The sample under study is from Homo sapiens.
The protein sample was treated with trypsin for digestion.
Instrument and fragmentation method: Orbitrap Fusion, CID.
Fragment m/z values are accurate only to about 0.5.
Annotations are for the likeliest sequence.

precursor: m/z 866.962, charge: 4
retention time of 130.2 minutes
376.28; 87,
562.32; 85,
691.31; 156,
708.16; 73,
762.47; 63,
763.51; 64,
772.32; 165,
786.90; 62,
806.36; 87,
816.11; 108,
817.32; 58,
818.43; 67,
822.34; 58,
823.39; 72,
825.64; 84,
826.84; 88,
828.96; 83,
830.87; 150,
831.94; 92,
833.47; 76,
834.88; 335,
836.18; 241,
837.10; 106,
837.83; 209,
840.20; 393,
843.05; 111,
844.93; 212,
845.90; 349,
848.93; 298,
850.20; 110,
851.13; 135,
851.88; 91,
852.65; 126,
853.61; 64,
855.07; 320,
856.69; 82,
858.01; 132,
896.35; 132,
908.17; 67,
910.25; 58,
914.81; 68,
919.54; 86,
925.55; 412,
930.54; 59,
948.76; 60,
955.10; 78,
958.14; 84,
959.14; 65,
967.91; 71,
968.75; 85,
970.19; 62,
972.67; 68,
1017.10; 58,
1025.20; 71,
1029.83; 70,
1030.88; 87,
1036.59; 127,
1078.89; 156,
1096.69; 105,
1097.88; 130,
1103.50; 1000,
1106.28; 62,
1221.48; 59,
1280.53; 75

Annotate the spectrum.
376.28 is y1 +K[+229.1629] | 562.32 is y2 +W | 691.31 is y3 +E | 806.36 is y4 +D | 919.54 is y5 +L | 1280.53 is y8 +EMT | 896.35 is y11^2+ +GPK[+229.1629] | 1036.59 is y20^3+ | 837.83 is b10^2+ | 914.81 is b12^2+ +GP | 772.32 is b14^3+ +K[+229.1629]E | 816.11 is b15^3+ +M | 925.55 is b18^3+ +TLD | 968.75 is b19^3+ +E

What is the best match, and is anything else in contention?
1. [+229.1629]-ENEVEEVK[+229.1629]EEGPK[+229.1629]EMTLDEWK[+229.1629] - 0.99

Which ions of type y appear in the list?
y1, y2, y3, y4, y5, y8, y11 and y20.